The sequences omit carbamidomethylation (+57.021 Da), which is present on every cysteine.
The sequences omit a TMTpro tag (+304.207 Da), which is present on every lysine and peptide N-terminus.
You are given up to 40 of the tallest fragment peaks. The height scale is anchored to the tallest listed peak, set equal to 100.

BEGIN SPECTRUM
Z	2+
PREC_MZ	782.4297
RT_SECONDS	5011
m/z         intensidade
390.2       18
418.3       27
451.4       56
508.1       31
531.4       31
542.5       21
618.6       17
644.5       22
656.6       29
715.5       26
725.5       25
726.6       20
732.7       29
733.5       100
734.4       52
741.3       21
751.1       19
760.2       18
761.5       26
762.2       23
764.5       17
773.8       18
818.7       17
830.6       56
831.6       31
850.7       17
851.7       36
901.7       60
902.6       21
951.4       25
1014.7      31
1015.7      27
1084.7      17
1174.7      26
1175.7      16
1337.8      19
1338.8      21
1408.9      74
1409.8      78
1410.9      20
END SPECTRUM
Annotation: 390.2 is y3; 418.3 is b1; 531.4 is b2; 644.5 is b3; 715.5 is b4; 734.4 is y6; 773.8 is precursor-H2O^2+; 830.6 is b5; 831.6 is b5 M+1; 901.7 is b6; 902.6 is b6 M+1; 1014.7 is b7; 1174.7 is b8; 1175.7 is b8 M+1; 1337.8 is b9; 1408.9 is b10; 1409.8 is b10 M+1
Proposed sequence: LILADALCYAH (confident, 99%)
PTMs: only the fixed ones
Molecular formula: C65[13C]7H115N15[15N]2O19S
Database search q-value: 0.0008
Protein's organism: Homo sapiens
Peptide ends: one end was not made by the enzyme

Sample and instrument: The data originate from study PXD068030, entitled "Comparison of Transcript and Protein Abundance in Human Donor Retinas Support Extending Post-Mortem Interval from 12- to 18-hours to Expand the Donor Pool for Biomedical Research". The sample analysed here came from Homo sapiens. Recorded for this sample: material: retina (macular punch inferior to fovea); mixed in multiplex: post-mortem interval 12 h and 18 h, 7 donors; fraction: high pH fraction 29% acetonitrile. Cleaved with trypsin. Note that the data were acquired on Orbitrap Eclipse with CID fragmentation. Low-resolution MS/MS; allow 0.5 m/z on fragment masses.